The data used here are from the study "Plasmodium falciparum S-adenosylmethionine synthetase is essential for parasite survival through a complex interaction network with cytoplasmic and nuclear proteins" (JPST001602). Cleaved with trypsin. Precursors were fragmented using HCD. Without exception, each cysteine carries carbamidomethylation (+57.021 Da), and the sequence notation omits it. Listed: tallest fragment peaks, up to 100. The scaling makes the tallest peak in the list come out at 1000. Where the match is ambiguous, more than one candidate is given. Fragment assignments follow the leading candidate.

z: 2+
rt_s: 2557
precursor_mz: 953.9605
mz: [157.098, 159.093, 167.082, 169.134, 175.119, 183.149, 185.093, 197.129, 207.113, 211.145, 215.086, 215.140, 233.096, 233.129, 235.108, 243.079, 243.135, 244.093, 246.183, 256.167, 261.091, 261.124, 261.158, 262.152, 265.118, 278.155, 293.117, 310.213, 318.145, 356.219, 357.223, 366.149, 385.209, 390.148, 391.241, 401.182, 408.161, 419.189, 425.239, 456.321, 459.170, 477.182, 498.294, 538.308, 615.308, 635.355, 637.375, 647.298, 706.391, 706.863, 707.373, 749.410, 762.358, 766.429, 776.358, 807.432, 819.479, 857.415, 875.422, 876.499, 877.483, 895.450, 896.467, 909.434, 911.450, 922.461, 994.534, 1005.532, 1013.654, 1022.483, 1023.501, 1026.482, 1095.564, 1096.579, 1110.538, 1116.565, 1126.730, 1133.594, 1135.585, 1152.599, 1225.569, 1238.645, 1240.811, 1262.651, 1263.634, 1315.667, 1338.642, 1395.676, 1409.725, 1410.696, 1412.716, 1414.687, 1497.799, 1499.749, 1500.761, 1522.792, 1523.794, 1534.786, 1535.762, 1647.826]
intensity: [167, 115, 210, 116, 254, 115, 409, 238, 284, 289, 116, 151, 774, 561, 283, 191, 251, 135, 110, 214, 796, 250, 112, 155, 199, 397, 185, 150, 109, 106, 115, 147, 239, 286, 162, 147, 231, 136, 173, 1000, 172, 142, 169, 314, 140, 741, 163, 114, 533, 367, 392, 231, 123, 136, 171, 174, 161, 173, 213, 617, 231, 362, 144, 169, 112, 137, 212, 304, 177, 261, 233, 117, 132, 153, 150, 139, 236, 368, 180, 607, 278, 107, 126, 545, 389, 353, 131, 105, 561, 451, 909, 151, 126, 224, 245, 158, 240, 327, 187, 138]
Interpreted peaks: [(278.155, "y2 +MK"), (391.241, "y3 +I"), (538.308, "y4 +F"), (637.375, "y5 +V"), (766.429, "y6 +E"), (895.450, "y7 +E"), (994.534, "y8 +V"), (1152.599, "y10 +GT"), (1315.667, "y11 +Y"), (1412.716, "y12 +P"), (706.863, "y12++"), (1499.749, "y13 +S"), (261.091, "b2 +EM"), (408.161, "b3 +F"), (261.124, "y2-NH3"), (1135.585, "y10-NH3"), (1395.676, "y12-NH3"), (243.079, "b2-H2O"), (390.148, "b3-H2O"), (477.182, "b4-H2O"), (233.096, "a2"), (318.145, "int(PYG)"), (366.149, "int(MFS)"), (1500.761, "y13 isotope")]
ID: EMFSPYGTVEEVFIMK
Posterior probability: 90%
Could also be: none in contention
Modifications: none
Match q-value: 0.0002
Precursor neutral mass: 1905.906 Da
Order not shown by the fragments: E1-M2, G7-T8, M15-K16
Probably co-isolated: AALELFEQEGLAPYLSR, charge 2, m/z 954.00; its peaks: y1 175.119, b3 256.167, y2 262.152, b4 385.209, b5 498.294, y5 635.355, y6 706.391, y7 819.479, y8 876.499, y10 1133.594, y11 1262.651, y13 1522.792